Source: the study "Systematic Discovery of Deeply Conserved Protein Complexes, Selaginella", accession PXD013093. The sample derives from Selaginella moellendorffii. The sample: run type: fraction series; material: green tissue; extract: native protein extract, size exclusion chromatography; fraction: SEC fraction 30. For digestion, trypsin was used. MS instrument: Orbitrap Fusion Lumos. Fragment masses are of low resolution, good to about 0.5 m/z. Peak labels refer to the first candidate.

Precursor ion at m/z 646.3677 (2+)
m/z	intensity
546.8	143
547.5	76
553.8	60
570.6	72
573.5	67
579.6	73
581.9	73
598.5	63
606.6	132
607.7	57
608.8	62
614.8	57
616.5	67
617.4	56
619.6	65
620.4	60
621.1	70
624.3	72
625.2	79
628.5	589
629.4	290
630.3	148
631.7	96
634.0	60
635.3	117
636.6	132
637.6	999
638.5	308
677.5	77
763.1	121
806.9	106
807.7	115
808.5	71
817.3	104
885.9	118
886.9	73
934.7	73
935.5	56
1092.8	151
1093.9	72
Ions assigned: y5 570.6, y11++ 581.9, prec-H2O++ 637.6
First choice: EGGYTTIVVKPK
Confidence in the match: high
Mods: none; Molecular formula: C59H98N14O18; Monoisotopic mass: 1290.7184 Da; Backbone bonds with an ion: 2 of 11; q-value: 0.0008; Observed mass: 1290.721 Da; Order not shown by the fragments: G2-I7, V8-K12